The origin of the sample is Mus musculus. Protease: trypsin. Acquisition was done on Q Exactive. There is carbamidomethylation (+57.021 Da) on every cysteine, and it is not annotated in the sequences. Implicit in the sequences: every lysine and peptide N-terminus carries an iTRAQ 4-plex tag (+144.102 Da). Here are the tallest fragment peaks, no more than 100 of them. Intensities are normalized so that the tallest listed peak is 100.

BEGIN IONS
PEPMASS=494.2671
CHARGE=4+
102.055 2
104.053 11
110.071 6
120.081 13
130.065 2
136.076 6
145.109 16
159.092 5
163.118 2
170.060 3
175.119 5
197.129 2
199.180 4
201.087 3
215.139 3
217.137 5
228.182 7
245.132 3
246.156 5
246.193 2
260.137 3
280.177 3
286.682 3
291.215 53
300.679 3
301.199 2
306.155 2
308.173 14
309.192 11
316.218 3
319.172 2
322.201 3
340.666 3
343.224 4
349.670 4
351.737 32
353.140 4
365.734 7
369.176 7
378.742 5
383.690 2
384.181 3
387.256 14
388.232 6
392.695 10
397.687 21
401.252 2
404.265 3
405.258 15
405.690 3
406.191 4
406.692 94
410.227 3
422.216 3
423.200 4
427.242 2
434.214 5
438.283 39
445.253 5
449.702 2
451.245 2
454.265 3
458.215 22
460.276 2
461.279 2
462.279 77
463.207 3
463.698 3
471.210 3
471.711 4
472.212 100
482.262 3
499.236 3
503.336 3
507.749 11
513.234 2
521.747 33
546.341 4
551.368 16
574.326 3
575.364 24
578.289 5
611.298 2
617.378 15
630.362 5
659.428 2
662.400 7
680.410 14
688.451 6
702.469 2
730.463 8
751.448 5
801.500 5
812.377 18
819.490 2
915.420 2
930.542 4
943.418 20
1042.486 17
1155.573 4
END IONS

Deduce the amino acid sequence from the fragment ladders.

The uncharged mass of the precursor at m/z 494.2671 (4+) is 1973.039 Da.

y ions in order from the C-terminus, measured from water plus a proton (19.018):
y1 291.215: +272.197 = K(+144.10)
y2 405.258: +114.043 = N
y3 462.279: +57.021 = G
y4 575.364: +113.085 = L/I
y5 688.451: +113.087 = L/I
y6 819.490: +131.039 = M
Intact peptide (MH+) less the final y ion: 1154.56 = a stretch that the mass alone does not identify

b series, N-terminal end first, starting from the mass of a proton (1.007):
b2 410.227: +409.220 = a gap that may be H + Q, after taking off the terminal +144.10 (this step gives no order)
b4 611.298: +201.071 = a gap that may be N + S (this step gives no order)
b6 812.377: +201.079 = a gap that may be N + S (this step gives no order)
b7 943.418: +131.041 = M
b8 1042.486: +99.068 = V
b9 1155.573: +113.087 = L/I

Partial sequence: [409.220 Da][201.071 Da][201.079 Da]MVLMLLGNK. L stands for leucine or isoleucine, which have the same mass.

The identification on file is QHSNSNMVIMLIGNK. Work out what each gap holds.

409.220: (itraq4)-QH, 409.220 by calculation
201.071: SN, 201.075 by calculation
201.079: SN, 201.075 by calculation
Total: 1973.043 Da calculated, 1973.039 Da from the precursor.

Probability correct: 0.99
Fragment matches: immonium M at 104.053 | immonium H at 110.071 | whole tag at 145.109 | int IM-CO at 217.137 | int IM at 245.132 | y1 at 291.215 | b4²⁺ at 306.155 | b5-H2O²⁺ at 340.666 | b5²⁺ at 349.670 | y2-NH3 at 388.232 | b6-H2O²⁺ at 397.687 | y2 at 405.258 | b6²⁺ at 406.692 | b2 at 410.227 | y3-NH3 at 445.253 | y3 at 462.279 | b7-H2O²⁺ at 463.207 | b7-NH3²⁺ at 463.698 | b7²⁺ at 472.212 | b8-NH3²⁺ at 513.234 | b8²⁺ at 521.747 | y4 at 575.364 | b9²⁺ at 578.289 | b4 at 611.298 | y5 at 688.451 | b6 at 812.377 | y6 at 819.490 | a7 at 915.420 | b7 at 943.418 | b8 at 1042.486 | b9 at 1155.573